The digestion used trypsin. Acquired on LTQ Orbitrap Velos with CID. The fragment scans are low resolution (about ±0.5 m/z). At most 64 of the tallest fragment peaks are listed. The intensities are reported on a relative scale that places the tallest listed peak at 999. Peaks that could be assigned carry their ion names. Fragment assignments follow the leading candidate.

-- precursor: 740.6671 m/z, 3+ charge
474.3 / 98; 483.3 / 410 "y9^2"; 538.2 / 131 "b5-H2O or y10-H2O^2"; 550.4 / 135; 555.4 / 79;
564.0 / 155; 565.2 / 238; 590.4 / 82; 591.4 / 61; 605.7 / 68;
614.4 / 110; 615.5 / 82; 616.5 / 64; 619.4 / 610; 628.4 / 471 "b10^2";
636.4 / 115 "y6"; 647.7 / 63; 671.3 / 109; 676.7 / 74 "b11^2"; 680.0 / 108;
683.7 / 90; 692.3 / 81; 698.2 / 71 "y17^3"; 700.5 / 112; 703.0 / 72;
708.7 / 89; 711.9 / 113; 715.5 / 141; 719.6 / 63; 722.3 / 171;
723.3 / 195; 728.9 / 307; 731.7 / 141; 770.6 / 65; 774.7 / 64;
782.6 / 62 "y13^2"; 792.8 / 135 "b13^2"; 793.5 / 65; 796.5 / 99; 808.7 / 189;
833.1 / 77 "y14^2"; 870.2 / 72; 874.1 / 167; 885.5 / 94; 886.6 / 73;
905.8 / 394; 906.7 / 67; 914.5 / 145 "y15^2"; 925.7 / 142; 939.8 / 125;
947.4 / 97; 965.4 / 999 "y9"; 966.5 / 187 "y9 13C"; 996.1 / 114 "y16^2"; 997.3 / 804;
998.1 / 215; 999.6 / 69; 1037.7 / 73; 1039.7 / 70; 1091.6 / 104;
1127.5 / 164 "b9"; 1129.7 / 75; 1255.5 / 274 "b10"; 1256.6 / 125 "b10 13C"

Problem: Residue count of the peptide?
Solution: A total of 19 residues.

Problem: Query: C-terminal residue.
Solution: K = lysine.

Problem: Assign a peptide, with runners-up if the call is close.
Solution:
#1 GATYYTHWFQPMTGMTAEK, confident

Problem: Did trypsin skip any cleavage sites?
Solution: Zero.